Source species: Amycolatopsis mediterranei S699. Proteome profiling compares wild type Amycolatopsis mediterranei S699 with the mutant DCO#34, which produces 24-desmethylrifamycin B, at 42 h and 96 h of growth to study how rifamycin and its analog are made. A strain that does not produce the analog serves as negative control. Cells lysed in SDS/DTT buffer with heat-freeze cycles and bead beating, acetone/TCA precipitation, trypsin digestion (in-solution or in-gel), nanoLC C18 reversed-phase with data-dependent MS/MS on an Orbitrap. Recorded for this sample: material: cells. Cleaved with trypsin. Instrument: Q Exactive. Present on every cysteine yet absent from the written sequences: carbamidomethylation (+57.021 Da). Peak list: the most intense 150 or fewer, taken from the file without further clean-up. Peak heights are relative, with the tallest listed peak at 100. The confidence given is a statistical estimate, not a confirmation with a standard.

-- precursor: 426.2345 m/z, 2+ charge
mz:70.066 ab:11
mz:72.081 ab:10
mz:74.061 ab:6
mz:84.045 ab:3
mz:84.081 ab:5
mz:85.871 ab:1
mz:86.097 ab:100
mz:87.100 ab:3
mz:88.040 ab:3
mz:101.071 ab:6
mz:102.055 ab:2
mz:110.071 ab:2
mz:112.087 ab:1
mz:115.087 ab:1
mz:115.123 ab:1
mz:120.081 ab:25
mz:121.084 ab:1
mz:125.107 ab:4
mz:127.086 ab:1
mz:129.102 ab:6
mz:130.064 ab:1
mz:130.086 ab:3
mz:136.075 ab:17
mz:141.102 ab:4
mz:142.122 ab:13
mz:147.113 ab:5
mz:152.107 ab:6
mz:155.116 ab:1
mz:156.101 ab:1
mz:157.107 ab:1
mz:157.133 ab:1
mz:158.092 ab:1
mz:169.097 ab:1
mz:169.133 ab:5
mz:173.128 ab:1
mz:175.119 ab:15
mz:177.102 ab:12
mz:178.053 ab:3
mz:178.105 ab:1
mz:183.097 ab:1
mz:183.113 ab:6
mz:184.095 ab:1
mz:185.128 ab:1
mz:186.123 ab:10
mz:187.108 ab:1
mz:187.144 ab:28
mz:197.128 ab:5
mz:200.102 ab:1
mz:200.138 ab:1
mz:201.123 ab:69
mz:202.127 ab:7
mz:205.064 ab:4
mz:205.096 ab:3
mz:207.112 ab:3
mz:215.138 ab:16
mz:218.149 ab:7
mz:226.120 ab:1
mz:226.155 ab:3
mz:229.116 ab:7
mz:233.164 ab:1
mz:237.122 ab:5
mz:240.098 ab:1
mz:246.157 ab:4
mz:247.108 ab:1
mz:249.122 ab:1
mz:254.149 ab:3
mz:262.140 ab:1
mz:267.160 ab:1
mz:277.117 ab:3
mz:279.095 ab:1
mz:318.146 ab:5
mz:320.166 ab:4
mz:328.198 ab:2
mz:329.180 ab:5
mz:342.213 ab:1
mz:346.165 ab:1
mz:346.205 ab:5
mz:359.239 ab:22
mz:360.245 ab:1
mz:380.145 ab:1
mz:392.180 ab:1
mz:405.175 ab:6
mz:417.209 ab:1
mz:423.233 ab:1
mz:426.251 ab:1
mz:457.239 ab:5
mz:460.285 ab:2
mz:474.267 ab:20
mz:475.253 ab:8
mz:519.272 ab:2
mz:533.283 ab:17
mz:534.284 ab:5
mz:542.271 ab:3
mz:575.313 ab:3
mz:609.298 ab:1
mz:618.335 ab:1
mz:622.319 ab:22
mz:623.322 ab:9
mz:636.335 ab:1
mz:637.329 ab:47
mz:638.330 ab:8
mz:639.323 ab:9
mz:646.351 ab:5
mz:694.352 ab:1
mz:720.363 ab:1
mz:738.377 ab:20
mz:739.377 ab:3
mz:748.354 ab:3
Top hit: LTYDLAR
Confidence in the match: 0.99
Could also be: none
PTMs: none
Chemical formula: C38H62N10O12
Error: -0.5 ppm
Explained intensity: 57%
Backbone bonds with an ion: 6 of 6
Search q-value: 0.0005
From protein: methylmalonyl-CoA mutase (RAM_04660, A0A9R0NRR2)
Neutral mass: 850.454 Da
Stretches of unproven order: none
Assigned peaks:
74.061	immonium T
86.097	immonium L/I
87.100	immonium L/I 13C
88.040	immonium D
112.087	immonium R-NH3
136.075	immonium Y
157.107	y1-H2O
157.133	int. LA-CO
158.092	y1-NH3
175.119	y1
185.128	int. LA
187.144	a2
197.128	b2-H2O
201.123	int. DL-CO
202.127	int. DL-CO 13C
215.138	b2
229.116	int. DL
246.157	y2
279.095	int. YD
342.213	y3-NH3
359.239	y3
360.245	y3 13C
380.145	int. TYD
392.180	int. YDL
457.239	y4-NH3
474.267	y4
637.329	y5
638.330	y5 13C
720.363	y6-H2O
738.377	y6
739.377	y6 13C